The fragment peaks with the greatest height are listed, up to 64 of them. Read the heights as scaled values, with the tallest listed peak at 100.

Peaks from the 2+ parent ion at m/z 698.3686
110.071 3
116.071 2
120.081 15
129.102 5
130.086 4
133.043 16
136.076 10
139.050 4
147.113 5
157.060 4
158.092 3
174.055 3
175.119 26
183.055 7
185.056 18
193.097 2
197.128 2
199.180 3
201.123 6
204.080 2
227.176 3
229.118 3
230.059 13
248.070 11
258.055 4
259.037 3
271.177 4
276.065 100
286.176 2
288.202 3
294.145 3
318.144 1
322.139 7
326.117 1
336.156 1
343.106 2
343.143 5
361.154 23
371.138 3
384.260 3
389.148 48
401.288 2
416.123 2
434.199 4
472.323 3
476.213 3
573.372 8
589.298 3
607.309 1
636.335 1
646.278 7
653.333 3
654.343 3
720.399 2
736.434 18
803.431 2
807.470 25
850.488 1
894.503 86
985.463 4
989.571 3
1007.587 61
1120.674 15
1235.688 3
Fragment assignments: y1 +R 175.119; y2 +L 288.202; y3 +L 401.288; y4 +A 472.323; y5 +T 573.372; y6 +Y 736.434; y7 +A 807.470; y8 +S 894.503; y9 +L 1007.587; y10 +I 1120.674; y11 +D 1235.688; b2 +C(cam)D 276.065; b3 +I 389.148; y1-NH3 158.092; y2-NH3 271.177; y3-NH3 384.260; y9-H2O 989.571; b2-H2O 258.055; b3-H2O 371.138; a1 133.043; a2 248.070; a3 361.154; IL-CO internal 199.180; LS internal 201.123; IL internal 227.176; DI internal 229.118; TAL internal 286.176; AYT-H2O internal 318.144; SAY internal 322.139; AYT internal 336.156; imm. Y 136.076
Sequences that fit:
1) C(cam)DILSAYTALLR (firm, 99%)
Modified residues: carbamidomethylation on C1 | Formula: C61H102N16O19S | Monoisotopic mass: 1394.7228 Da | Precursor mass error: -0.1 ppm | Bond coverage: 11 of 11 | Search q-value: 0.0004 | Measured neutral mass: 1394.723 Da | Order not shown by the fragments: none

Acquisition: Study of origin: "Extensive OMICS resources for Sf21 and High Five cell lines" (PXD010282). Species in the dataset: Spodoptera frugiperda and Trichoplusia ni. Sample conditions: strain: Sf21; material: cells; extract: tryptic peptides, high pH reversed-phase prefractionated; method: MaxQuant Andromeda peak list, HCD FTMS. Enzyme used for proteolysis: trypsin. Note that fragments of known charge are reported as if singly charged.